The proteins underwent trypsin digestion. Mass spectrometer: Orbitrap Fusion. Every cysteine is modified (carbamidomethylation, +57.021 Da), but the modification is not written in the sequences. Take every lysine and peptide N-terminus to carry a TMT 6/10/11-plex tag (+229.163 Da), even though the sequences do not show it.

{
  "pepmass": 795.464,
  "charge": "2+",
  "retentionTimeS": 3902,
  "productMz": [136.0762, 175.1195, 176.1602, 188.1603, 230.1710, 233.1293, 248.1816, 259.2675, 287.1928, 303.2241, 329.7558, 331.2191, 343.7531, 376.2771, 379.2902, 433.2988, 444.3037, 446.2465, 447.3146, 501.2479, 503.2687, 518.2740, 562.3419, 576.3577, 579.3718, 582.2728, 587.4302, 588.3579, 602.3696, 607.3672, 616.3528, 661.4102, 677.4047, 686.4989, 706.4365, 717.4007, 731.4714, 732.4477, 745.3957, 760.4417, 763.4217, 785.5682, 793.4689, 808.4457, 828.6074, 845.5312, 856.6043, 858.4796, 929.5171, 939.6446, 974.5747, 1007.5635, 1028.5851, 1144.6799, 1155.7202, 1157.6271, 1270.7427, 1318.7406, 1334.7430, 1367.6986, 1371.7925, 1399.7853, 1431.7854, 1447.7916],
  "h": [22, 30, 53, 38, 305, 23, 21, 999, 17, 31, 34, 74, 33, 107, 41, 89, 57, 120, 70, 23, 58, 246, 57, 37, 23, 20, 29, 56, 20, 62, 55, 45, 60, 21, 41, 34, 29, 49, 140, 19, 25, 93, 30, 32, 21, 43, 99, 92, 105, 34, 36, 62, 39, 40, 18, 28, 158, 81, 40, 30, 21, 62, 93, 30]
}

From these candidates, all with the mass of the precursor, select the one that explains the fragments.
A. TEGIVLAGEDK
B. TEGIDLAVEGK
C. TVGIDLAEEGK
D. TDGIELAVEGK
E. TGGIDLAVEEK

D

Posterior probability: 0.99
Assignments:
230.1710  tag ion
745.3957  b5
446.2465  b2
376.2771  y1
929.5171  b7
858.4796  b6
433.2988  y2
331.2191  b1
503.2687  b3
562.3419  y3
588.3579  a4
616.3528  b4
732.4477  y5
661.4102  y4
845.5312  y6
1144.6799  y9
1028.5851  b8
974.5747  y7
717.4007  a5
303.2241  a1
1157.6271  b9
Likely interfering peptide: TLYVSVDPYM(+15.99)R [z=2] - y1 175.1195, b2 444.3037, y4 582.2728, b3 607.3672, b4 706.4365, b5 793.4689, b7 1007.5635